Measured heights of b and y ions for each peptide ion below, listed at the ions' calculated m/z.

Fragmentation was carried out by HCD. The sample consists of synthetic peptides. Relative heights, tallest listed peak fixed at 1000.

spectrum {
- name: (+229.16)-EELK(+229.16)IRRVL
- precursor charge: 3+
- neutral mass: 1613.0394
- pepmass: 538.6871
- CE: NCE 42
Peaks
[132.1019 133] (y1)
[231.1703 167] (y2)
[359.2128 600] (b1)
[387.2714 533] (y3)
[479.8023 1000] (b4++)
[488.2554 766] (b2)
[507.3609 267] (y6++)
[536.3444 500] (b5++)
[543.3726 133] (y4)
[563.9029 433] (y7++)
[601.3395 167] (b3)
[614.3949 600] (b6++)
[628.4242 400] (y8++)
[692.4454 67] (b7++)
[1071.6814 67] (b5)
}

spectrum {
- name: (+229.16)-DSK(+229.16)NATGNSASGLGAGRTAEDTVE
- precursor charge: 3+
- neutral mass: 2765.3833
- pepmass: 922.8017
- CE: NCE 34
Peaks
[148.0604 316] (y1)
[247.1288 127] (y2)
[345.1971 886] (b1)
[395.2472 76] (b3++)
[432.2292 114] (b2)
[452.2686 304] (b4++)
[487.7872 481] (b5++)
[538.3110 481] (b6++)
[566.8218 253] (b7++)
[623.8432 1000] (b8++)
[667.3593 823] (b9++)
[702.8778 494] (b10++)
[746.3938 468] (b11++)
[774.9045 595] (b12++)
[831.4466 456] (b13++)
[859.9573 215] (b14++)
[895.4759 139] (b15++)
[903.5300 101] (b4)
[923.9866 190] (b16++)
[977.4534 165] (y9)
[1048.4906 76] (y10)
[1105.5120 443] (y11)
[1210.1144 203] (b21++)
[1211.6040 177] (y23++)
[1218.5961 114] (y12)
[1260.6382 89] (b22++)
[1275.6176 240] (y13)
[1362.6495 253] (y14)
[1433.6866 101] (y15)
[1520.7188 89] (y16)
[1691.7831 101] (y18)
}

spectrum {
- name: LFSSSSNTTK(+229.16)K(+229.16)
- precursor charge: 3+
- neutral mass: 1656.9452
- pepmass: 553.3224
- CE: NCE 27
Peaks
[261.1598 160] (b2)
[348.1918 40] (b3)
[367.2704 20] (y2++)
[376.2757 30] (y1)
[417.7943 60] (y3++)
[468.3181 50] (y4++)
[525.3396 80] (y5++)
[568.8556 140] (y6++)
[612.3716 150] (y7++)
[655.8876 190] (y8++)
[699.4036 1000] (y9++)
[772.9379 130] (y10++)
}

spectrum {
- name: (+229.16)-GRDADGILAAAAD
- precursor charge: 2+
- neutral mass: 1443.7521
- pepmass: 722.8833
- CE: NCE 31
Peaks
[134.0448 30] (y1)
[205.0819 100] (y2)
[276.1190 40] (y3)
[347.1561 40] (y4)
[401.2063 30] (b6++)
[457.7483 90] (b7++)
[514.2903 270] (b8++)
[549.8089 580] (b9++)
[558.3197 60] (b3)
[585.3275 1000] (b10++)
[620.8460 890] (b11++)
[656.3646 390] (b12++)
[701.3828 110] (y8)
[744.3838 120] (b5)
[914.4893 40] (b7)
[1027.5734 50] (b8)
[1098.6105 50] (b9)
[1169.6476 50] (b10)
[1240.6847 30] (b11)
}

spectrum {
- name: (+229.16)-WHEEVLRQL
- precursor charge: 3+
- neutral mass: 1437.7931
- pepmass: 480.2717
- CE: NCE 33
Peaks
[132.1019 50] (y1)
[260.1605 40] (y2)
[277.1579 920] (b2++)
[314.7107 20] (y5++)
[341.6791 890] (b3++)
[406.2004 1000] (b4++)
[416.2495 530] (b1)
[455.7346 220] (b5++)
[512.2827 100] (y8++)
[529.3456 630] (y4)
[553.3084 750] (b2)
[590.3273 70] (b7++)
[628.4141 580] (y5)
[654.3565 50] (b8++)
[682.3510 80] (b3)
[757.4567 540] (y6)
[811.3936 70] (b4)
[886.4993 260] (y7)
[910.4620 20] (b5)
[1023.5461 10] (b6)
}

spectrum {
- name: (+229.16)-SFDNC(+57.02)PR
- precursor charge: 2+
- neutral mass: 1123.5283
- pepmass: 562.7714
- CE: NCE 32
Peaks
[175.1190 130] (y1)
[272.1717 120] (y2)
[317.2022 120] (b1)
[432.2024 50] (y3)
[464.2707 50] (b2)
[546.2453 1000] (y4)
[579.2976 880] (b3)
[661.2722 50] (y5)
[693.3405 170] (b4)
[808.3406 90] (y6)
[853.3712 250] (b5)
}

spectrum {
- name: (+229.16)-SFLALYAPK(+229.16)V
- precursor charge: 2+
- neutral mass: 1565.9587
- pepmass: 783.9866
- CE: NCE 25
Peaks
[317.2022 140] (b1)
[464.2707 200] (b2)
[475.3441 20] (y2)
[572.3969 1000] (y3)
[577.3547 360] (b3)
[643.4340 520] (y4)
[648.3918 440] (b4)
[725.4471 410] (b9++)
[761.4759 630] (b5)
[806.4974 550] (y5)
[919.5814 210] (y6)
[924.5392 330] (b6)
[990.6185 220] (y7)
[995.5764 400] (b7)
[1103.7026 80] (y8)
[1250.7710 60] (y9)
}

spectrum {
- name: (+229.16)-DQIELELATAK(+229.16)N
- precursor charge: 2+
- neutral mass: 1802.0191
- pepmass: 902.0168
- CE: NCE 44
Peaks
[133.0608 10] (y1)
[345.1971 1000] (b1)
[473.2557 720] (b2)
[490.3187 90] (y2)
[561.3558 60] (y3)
[586.3398 240] (b3)
[662.4034 50] (y4)
[715.3824 420] (b4)
[733.4406 30] (y5)
[828.4664 150] (b5)
[846.5247 20] (y6)
[957.5090 210] (b6)
[975.5672 10] (y7)
[1070.5931 50] (b7)
[1141.6302 30] (b8)
}

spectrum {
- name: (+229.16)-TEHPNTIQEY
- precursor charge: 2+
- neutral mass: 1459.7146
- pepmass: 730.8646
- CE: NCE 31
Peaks
[182.0812 150] (y1)
[311.1237 10] (y2)
[331.2179 20] (b1)
[404.7112 330] (b5++)
[439.1823 80] (y3)
[455.2350 560] (b6++)
[460.2605 190] (b2)
[511.7770 260] (b7++)
[575.8063 580] (b8++)
[597.3194 1000] (b3)
[640.3276 410] (b9++)
[694.3721 20] (b4)
[808.4151 130] (b5)
[864.4098 80] (y7)
[909.4628 160] (b6)
[1022.5468 220] (b7)
[1150.6053 60] (b8)
}

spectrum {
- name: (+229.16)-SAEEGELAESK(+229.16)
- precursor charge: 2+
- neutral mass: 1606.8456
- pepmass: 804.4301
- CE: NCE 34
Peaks
[317.2022 470] (b1)
[376.2757 410] (y1)
[388.2393 370] (b2)
[463.3078 1000] (y2)
[517.2819 720] (b3)
[592.3503 500] (y3)
[646.3245 690] (b4)
[663.3875 610] (y4)
[703.3460 210] (b5)
[776.4716 590] (y5)
[832.3886 820] (b6)
[905.5141 90] (y6)
[945.4727 430] (b7)
[962.5356 500] (y7)
[1016.5098 350] (b8)
[1091.5781 240] (y8)
[1145.5524 340] (b9)
[1220.6207 130] (y9)
[1232.5844 110] (b10)
[1291.6578 160] (y10)
}